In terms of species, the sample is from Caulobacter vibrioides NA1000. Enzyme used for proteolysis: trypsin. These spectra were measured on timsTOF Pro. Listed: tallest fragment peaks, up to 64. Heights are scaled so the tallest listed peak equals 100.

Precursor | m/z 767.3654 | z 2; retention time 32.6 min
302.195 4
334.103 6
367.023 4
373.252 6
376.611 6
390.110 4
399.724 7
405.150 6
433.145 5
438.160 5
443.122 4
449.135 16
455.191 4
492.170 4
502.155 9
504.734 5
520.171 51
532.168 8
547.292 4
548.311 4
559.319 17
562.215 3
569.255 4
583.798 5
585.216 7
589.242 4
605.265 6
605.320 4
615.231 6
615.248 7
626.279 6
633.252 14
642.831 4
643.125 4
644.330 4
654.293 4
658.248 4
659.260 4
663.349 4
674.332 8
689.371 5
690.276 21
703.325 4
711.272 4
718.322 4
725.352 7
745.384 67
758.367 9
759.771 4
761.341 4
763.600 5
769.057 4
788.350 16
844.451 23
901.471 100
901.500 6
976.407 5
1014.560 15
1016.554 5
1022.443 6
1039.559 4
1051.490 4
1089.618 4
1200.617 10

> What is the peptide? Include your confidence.
  DAM(+15.99)DALGVGEGEVVR, confident

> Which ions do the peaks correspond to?
mz,ion
334.103,b3
373.252,y3
449.135,b4
502.155,b5-H2O
520.171,b5
559.319,y5
569.255,b6-CH4SO
615.248,b6-H2O
626.279,b7-CH4SO
633.252,b6
674.332,y13++
690.276,b7
745.384,y7
758.367,precursor-H2O++
844.451,y8
901.471,y9
1014.560,y10
1200.617,y12

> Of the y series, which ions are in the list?
y3, y5, y7, y8, y9, y10, y12 and y13.